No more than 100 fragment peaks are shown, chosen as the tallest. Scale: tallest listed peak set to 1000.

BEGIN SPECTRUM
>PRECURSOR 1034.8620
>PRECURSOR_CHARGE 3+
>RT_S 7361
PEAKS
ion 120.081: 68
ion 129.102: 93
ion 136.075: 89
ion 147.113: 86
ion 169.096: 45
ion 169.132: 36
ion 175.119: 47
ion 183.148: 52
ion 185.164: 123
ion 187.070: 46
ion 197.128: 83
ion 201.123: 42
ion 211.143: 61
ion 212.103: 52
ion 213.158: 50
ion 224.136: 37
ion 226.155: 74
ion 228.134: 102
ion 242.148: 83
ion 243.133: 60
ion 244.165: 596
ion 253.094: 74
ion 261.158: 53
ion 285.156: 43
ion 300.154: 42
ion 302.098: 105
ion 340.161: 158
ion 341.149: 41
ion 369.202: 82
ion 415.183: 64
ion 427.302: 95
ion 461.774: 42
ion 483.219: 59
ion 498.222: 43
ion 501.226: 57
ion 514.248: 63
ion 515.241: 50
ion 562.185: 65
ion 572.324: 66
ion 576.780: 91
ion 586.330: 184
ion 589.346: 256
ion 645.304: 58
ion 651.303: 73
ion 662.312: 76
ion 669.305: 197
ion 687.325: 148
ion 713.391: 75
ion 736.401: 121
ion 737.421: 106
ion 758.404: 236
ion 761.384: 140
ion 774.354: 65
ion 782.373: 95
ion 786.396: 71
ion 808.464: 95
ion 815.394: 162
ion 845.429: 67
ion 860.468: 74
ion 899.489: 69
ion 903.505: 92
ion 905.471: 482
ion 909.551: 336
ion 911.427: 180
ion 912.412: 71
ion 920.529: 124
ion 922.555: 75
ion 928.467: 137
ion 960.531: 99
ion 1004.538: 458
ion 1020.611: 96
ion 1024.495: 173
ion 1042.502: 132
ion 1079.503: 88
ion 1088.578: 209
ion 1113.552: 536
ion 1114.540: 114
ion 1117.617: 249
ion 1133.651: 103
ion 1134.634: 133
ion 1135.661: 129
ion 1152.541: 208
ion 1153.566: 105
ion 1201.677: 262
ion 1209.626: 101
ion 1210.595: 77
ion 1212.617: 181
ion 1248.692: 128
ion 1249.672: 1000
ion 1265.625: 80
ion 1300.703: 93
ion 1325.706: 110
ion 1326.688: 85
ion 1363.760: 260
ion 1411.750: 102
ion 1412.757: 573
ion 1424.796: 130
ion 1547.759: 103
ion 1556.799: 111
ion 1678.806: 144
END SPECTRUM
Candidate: VIPSTNTSVQLNAVMEDGEIVFGETNIPK, probability 90%
Modified residues: none; Chemical formula: C135H220N34O47S; Mass error: +1.6 ppm; Intensity explained: 25%; Bond coverage: 12 of 28; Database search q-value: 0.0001; Neutral mass: 3101.564 Da; Stretches of unproven order: V1-I2, P3-T7, S8-V9, Q10-A13, E16-E19, G23-I27
Marked peaks: immonium F = 120.081, y1-H2O = 129.102, y1 = 147.113, a2 = 185.164, b2 = 213.158, y2-H2O = 226.155, y2 = 244.165, NAV internal = 285.156, GEI internal = 300.154, EDG internal = 302.098, DGEI internal = 415.183, b7 = 713.391, y7 = 758.404, b9 = 899.489, y8 = 905.471, y9 = 1004.538, y10 = 1117.617, b13 = 1325.706, b14 = 1424.796, y14 = 1547.759, y15 = 1678.806

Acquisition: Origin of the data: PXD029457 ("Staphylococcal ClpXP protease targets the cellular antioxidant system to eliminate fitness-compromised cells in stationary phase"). Source species: Staphylococcus aureus. Digestion of the proteins employed trypsin. MS/MS acquired on Orbitrap Fusion Lumos.